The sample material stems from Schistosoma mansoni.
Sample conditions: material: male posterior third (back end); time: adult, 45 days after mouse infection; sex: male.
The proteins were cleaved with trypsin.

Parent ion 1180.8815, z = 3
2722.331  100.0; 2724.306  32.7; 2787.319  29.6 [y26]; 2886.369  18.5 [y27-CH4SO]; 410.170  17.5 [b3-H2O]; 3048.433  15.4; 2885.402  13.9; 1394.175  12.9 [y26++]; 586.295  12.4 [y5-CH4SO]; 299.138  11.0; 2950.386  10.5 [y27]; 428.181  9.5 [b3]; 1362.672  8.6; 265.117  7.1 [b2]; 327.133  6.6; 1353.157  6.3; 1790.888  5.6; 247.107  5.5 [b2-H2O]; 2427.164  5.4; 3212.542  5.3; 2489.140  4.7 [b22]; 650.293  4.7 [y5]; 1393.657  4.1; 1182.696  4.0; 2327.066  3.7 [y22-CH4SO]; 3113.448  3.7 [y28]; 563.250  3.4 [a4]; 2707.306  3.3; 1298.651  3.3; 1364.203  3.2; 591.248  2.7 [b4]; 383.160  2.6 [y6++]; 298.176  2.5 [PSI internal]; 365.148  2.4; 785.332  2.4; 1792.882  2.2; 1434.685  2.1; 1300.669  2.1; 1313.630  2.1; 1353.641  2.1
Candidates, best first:
1) YTYYYPSIVTTRPLSSSGSYSN[Deamidated]LSSDM[Oxidation]QAER - unlikely
2) YTYYYPSIVTTRPLSSSGSYSNLSSDM[Oxidation]QAER via the M+1 peak - unlikely
Either deamidation, or the instrument picked a heavier isotope.
Observed mass: 3539.623 Da